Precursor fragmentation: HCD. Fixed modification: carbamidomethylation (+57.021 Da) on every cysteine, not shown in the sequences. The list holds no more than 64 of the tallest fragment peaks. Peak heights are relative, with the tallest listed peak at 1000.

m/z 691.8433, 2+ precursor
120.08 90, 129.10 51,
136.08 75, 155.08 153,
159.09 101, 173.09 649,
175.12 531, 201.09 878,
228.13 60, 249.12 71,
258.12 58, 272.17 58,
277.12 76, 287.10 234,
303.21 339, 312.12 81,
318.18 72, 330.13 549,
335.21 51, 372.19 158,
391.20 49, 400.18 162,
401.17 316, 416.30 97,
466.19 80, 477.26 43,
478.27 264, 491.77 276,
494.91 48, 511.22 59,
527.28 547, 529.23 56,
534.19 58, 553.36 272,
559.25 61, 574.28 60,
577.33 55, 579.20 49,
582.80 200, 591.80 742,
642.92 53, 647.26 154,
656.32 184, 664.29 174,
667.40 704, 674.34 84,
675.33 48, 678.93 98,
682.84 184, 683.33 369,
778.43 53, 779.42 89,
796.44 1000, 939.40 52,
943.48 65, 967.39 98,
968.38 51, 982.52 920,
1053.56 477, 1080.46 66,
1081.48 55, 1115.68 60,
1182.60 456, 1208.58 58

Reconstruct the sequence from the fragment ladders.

The precursor's neutral mass is 1381.672 Da, given m/z 691.8433 and charge 2+.

y ions read from the C-terminal end; the starting point is water plus a proton (19.018):
y1 175.12: +156.10 = R
y2 303.21: +128.09 = K
y3 416.30: +113.09 = L/I
y4 553.36: +137.06 = H
y5 667.40: +114.04 = N
y6 796.44: +129.04 = E
y7 982.52: +186.08 = W
y8 1053.56: +71.04 = A
y9 1182.60: +129.04 = E
Remainder from the last y ion to MH+: 200.08 = a gap that could be A + E

b-ion series, N-terminus onward, starting at 1.007 (a proton):
b2 201.09: +200.08 = a gap that could be A + E
b3 330.13: +129.04 = E
b4 401.17: +71.04 = A
b? 967.39: +566.22 = an unassigned stretch
b? 1208.58: +241.19 = a gap that could be K + L/I
End of the b ladder to MH+ - H2O: 156.09 = R

Partial sequence: [gap 200.08]EAWENHLKR. Any L could be I.

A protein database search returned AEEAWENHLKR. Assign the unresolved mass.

AE accounts for the 200.08 gap (calc. 200.080).
The whole peptide comes to 1381.674 Da, against 1381.672 measured.

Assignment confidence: almost certain, 99%
Ions assigned:
159.09 → imm. W
173.09 → a2
175.12 → y1
201.09 → b2
258.12 → internal AW
303.21 → y2
312.12 → b3-H2O
330.13 → b3
401.17 → b4
416.30 → y3
491.77 → y7^2
527.28 → y8^2
553.36 → y4
582.80 → y9-H2O^2
591.80 → y9^2
656.32 → y10^2
667.40 → y5
682.84 → p-H2O^2
683.33 → p-NH3^2
778.43 → y6-H2O
779.42 → y6-NH3
796.44 → y6
939.40 → a8
967.39 → b8
982.52 → y7
1053.56 → y8
1182.60 → y9
1208.58 → b10